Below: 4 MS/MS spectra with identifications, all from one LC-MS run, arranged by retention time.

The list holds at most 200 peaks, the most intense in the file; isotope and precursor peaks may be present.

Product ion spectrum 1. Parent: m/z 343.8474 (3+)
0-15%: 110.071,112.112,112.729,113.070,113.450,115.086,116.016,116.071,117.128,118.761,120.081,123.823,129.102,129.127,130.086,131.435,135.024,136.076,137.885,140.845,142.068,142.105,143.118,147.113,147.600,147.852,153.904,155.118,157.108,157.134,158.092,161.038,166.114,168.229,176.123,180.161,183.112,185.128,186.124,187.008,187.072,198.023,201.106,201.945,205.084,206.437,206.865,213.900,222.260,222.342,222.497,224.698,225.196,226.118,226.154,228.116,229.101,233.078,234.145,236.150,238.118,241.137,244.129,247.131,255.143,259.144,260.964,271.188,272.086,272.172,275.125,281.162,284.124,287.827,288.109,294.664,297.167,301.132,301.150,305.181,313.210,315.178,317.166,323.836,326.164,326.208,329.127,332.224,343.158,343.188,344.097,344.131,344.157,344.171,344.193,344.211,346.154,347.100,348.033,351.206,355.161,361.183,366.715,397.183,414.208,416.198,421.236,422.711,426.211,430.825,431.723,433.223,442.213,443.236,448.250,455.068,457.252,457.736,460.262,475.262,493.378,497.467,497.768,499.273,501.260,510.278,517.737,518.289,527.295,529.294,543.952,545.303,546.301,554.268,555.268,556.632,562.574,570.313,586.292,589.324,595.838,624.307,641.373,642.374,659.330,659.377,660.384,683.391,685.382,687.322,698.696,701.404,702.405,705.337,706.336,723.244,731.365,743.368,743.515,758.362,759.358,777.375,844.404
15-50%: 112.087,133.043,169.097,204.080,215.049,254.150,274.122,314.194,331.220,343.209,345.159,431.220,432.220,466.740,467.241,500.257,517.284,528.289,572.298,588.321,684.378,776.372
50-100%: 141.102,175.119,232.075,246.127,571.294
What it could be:
- PAC(+57.02)IAGERR (very strong, 99%)
Elemental formula: C41H72N16O13S
Monoisotopic mass: 1028.5185 Da
Residues whose order the peaks leave open: none
Assignments: 232.08 [int AC(+57.02)] | 175.12 [y1] | 571.29 [y5-NH3] | 246.13 [int C(+57.02)I-CO] | 141.10 [a2] | 466.74 [y8(2+)] | 588.32 [y5] | 500.26 [y4-NH3] | 684.38 [y6-NH3] | 331.22 [y2] | 133.04 [imm. C(cam)] | 345.16 [int AC(+57.02)I] | 169.10 [b2] | 204.08 [int AC(+57.02)-CO] | 572.30 [y5-NH3+i] | 467.24 [y8(2+)+i] | 517.28 [y4] | 431.22 [y7(2+)] | 274.12 [int C(+57.02)I] | 112.09 [imm. R-NH3] | 314.19 [y2-NH3] | 701.40 [y6] | 329.13 [b3] | 414.21 [int AGER] | 431.72 [y7(2+)+i] | 351.21 [y6(2+)] | 313.21 [y2-H2O] | 570.31 [y5-H2O] | 589.32 [y5+i] | 685.38 [y6-NH3+i] | 247.13 [int C(+57.02)I-CO+i] | 294.66 [y5(2+)] | 176.12 [y1+i] | 702.41 [y6+i] | 166.11 [y2(2+)] | 301.13 [a3] | 142.11 [a2+i] | 158.09 [y1-NH3] | 501.26 [y4-NH3+i] | 443.24 [y3-NH3] | 233.08 [int AC(+57.02)+i] | 844.40 [y7-NH3] | 185.13 [int IA] | 416.20 [int AC(+57.02)IA] | 187.07 [int GE] | 157.13 [int IA-CO] | 683.39 [y6-H2O] | 332.22 [y2+i] | 457.74 [y8-H2O(2+)] | 157.11 [y1-H2O] | 442.21 [b4] | 518.29 [y4+i] | 275.13 [int C(+57.02)I+i] | 259.14 [y4(2+)] | 499.27 [y4-H2O] | 460.26 [y3] | 422.71 [y7-NH3(2+)] | 205.08 [int AC(+57.02)-CO+i]

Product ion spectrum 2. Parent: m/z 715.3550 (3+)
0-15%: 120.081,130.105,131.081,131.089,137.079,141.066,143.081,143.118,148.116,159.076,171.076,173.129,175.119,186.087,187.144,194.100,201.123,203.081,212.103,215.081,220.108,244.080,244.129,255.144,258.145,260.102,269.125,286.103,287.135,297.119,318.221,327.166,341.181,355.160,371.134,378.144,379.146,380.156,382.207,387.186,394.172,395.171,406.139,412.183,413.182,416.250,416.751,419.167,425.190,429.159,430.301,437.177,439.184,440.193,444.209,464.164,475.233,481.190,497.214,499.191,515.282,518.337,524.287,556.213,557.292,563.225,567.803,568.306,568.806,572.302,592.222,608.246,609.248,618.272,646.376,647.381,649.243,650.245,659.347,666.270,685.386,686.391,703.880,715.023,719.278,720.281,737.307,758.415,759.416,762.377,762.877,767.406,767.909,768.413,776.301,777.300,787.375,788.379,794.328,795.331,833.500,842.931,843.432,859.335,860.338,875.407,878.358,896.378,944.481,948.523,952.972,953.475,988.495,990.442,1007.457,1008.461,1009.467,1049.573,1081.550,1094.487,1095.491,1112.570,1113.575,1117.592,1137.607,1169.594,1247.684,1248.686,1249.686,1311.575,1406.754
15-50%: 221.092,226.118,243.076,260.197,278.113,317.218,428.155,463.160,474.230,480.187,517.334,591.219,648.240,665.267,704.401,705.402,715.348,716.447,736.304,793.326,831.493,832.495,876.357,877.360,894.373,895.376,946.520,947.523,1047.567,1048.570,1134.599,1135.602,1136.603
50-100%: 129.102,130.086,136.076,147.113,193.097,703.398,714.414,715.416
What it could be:
- (+42.01)-YGYGQGAGTLSTDKGESLGIK (very strong, 99%)
Elemental formula: C93H146N24O34
Monoisotopic mass: 2143.0433 Da
Organism: Homo sapiens
Residues whose order the peaks leave open: Y1-Q5, G6-T9
Assignments: 129.10 [y1-H2O] | 147.11 [y1] | 703.40 [y7] | 130.09 [y1-NH3] | 136.08 [imm. Y] | 704.40 [y7+i] | 1135.60 [y11+i] | 317.22 [y3] | 1134.60 [y11] | 831.49 [y8] | 946.52 [y9] | 517.33 [y5] | 1048.57 [y10+i] | 947.52 [y9+i] | 832.50 [y8+i] | 1047.57 [y10] | 1136.60 [y11+2i] | 260.20 [y2] | 278.11 [int GYG] | 705.40 [y7+2i] | 430.30 [y4] | 1049.57 [y10+2i] | 518.34 [y5+i] | 130.11 [y1-H2O+i] | 646.38 [y6] | 318.22 [y3+i] | 567.80 [y11(2+)] | 137.08 [imm. Y+i] | 1248.69 [y12+i] | 568.31 [y11(2+)+i] | 148.12 [y1+i] | 948.52 [y9+2i] | 1247.68 [y12] | 186.09 [int GAG] | 416.25 [y8(2+)] | 1137.61 [y11+3i] | 685.39 [y7-H2O] | 515.28 [y10-H2O(2+)] | 833.50 [y8+2i] | 258.15 [int SLG] | 131.09 [y1-NH3+i] | 416.75 [y8(2+)+i] | 768.41 [y16(2+)+2i] | 767.91 [y16(2+)+i] | 287.14 [int GAGT] | 568.81 [y11(2+)+2i] | 647.38 [y6+i] | 387.19 [int GESL] | 686.39 [y7-H2O+i] | 767.41 [y16(2+)] | 1249.69 [y12+2i] | 524.29 [y10(2+)]

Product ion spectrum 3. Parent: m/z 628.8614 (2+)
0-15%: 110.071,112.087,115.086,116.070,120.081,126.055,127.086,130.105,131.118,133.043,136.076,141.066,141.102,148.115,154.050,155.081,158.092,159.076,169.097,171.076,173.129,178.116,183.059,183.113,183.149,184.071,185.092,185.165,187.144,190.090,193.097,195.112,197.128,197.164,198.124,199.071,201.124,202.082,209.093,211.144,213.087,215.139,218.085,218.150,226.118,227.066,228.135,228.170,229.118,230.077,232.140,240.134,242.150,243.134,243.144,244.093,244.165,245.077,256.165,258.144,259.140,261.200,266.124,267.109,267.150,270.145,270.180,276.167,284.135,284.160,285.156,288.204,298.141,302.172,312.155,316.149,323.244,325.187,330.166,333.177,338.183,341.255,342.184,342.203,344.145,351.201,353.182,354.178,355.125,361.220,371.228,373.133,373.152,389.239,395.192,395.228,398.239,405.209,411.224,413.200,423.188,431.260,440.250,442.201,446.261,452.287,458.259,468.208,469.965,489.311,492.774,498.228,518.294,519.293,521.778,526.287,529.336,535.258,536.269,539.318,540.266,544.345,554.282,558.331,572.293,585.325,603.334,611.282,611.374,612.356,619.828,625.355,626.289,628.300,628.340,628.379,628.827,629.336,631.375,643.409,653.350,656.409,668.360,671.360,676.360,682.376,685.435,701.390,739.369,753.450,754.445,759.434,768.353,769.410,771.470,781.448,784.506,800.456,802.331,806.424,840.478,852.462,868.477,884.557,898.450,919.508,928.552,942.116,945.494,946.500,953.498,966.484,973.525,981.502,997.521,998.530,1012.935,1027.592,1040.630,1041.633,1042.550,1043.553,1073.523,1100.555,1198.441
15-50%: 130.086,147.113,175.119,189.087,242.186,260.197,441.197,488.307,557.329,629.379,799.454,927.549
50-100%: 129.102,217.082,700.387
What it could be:
- SEIKVPDVELK (very strong, 99%)
Elemental formula: C56H97N13O19
Monoisotopic mass: 1255.7024 Da
Organism: Homo sapiens
Residues whose order the peaks leave open: S1-E2
Assignments: 129.10 [y1-H2O] | 700.39 [y6] | 217.08 [b2] | 147.11 [y1] | 799.45 [y7] | 242.19 [y2-H2O] | 260.20 [y2] | 557.33 [b5] | 441.20 [int PDVE] | 189.09 [a2] | 927.55 [y8] | 130.09 [y1-NH3] | 488.31 [y4] | 312.16 [b3-H2O] | 330.17 [b3] | 701.39 [y6+i] | 554.28 [int PDVEL] | 389.24 [y3] | 539.32 [b5-H2O] | 341.26 [int IKV] | 213.09 [int PD] | 371.23 [y3-H2O] | 215.14 [int EI-CO] | 458.26 [b4] | 800.46 [y7+i] | 928.55 [y8+i] | 868.48 [b8] | 781.45 [y7-H2O] | 997.52 [b9] | 1040.63 [y9] | 229.12 [int VE] | 769.41 [b7] | 558.33 [b5+i] | 197.13 [int VP] | 130.11 [y1-H2O+i] | 682.38 [y6-H2O] | 529.34 [a5] | 603.33 [y5] | 440.25 [b4-H2O] | 199.07 [b2-H2O] | 228.17 [int KV] | 218.09 [b2+i] | 1041.63 [y9+i] | 261.20 [y2+i] | 442.20 [int PDVE+i] | 342.18 [y6-NH3(2+)] | 185.09 [int PD-CO] | 489.31 [y4+i] | 201.12 [int VE-CO] | 411.22 [int VPDV] | 344.15 [int DVE] | 243.13 [int EI] | 190.09 [a2+i] | 998.53 [b9+i] | 148.12 [y1+i] | 342.20 [int VEL] | 302.17 [y5(2+)] | 585.33 [y5-H2O] | 840.48 [a8]
Further peaks fit a co-eluting peptide: EDQIQVIGNLK, 2+, precursor 628.85. Ions: 245.08 [b2] | 373.13 [b3] | 431.26 [y4] | 544.35 [y5] | 643.41 [y6] | 771.47 [y7] | 884.56 [y8]

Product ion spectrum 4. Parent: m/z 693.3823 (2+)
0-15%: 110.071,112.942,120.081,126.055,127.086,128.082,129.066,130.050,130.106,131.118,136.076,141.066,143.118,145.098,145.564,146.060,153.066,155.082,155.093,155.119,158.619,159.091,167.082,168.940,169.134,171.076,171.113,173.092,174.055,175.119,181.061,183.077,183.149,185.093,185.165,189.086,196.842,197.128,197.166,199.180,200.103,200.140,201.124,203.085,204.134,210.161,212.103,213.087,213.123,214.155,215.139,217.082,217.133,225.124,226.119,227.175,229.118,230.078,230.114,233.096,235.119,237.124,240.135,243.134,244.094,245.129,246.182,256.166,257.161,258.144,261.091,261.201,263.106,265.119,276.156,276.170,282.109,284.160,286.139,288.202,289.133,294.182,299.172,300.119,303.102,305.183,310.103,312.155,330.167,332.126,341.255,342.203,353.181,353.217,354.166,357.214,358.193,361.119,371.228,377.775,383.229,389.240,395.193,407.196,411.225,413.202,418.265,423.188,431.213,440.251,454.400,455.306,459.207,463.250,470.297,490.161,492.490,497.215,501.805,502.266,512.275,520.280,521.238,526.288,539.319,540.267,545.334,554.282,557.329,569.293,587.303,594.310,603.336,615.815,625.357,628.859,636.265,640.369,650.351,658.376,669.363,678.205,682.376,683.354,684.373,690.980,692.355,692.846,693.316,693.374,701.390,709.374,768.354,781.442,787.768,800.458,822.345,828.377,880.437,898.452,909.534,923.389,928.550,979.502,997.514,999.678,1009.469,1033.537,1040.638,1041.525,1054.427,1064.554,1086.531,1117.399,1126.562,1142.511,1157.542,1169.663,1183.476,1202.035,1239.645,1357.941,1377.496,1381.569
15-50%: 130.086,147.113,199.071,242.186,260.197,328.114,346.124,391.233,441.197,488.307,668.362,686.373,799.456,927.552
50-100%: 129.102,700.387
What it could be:
- ESEIKVPDVELK (very strong, 99%)
Elemental formula: C61H104N14O22
Monoisotopic mass: 1384.7450 Da
Organism: Homo sapiens
Residues whose order the peaks leave open: none
Assignments: 129.10 [y1-H2O] | 700.39 [y6] | 147.11 [y1] | 328.11 [b3-H2O] | 260.20 [y2] | 346.12 [b3] | 927.55 [y8] | 441.20 [b4-H2O] | 799.46 [y7] | 668.36 [b6-H2O] | 130.09 [y1-NH3] | 488.31 [y4] | 686.37 [b6] | 242.19 [y2-H2O] | 199.07 [b2-H2O] | 217.08 [b2] | 554.28 [int PDVEL] | 312.16 [int VPD] | 1040.64 [y9] | 371.23 [y3-H2O] | 213.09 [int PD] | 459.21 [b4] | 197.13 [int VP] | 189.09 [a2] | 215.14 [int EI-CO] | 1126.56 [b10] | 898.45 [b8] | 781.44 [y7-H2O] | 243.13 [int EI] | 431.21 [a4] | 389.24 [y3] | 229.12 [int VE] | 701.39 [y6+i] | 658.38 [a6] | 330.17 [int SEI] | 997.51 [b9] | 979.50 [b9-H2O] | 800.46 [y7+i] | 880.44 [b8-H2O] | 669.36 [b6-H2O+i] | 587.30 [b5] | 440.25 [int KVPD] | 341.26 [int IKV] | 411.23 [int VPDV] | 185.09 [int PD-CO] | 928.55 [y8+i] | 909.53 [y8-H2O] | 130.11 [y1-H2O+i] | 682.38 [y6-H2O] | 201.12 [int VE-CO] | 603.34 [y5] | 470.30 [y4-H2O] | 684.37 [precursor-H2O(2+)] | 169.13 [int VP-CO] | 225.12 [int EI-H2O] | 569.29 [b5-H2O] | 628.86 [y11(2+)] | 261.20 [y2+i] | 342.20 [int VEL] | 1239.65 [b11] | 683.35 [y6-NH3]

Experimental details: The sample is from Homo sapiens. The sample: clinical group: histologically normal; time: adult; material: rectum; extract: basic reversed-phase peptide fractionation; method: basic reversed-phase fractionation, LTQ Orbitrap Elite; fraction: 04. Fragment ions were generated by HCD.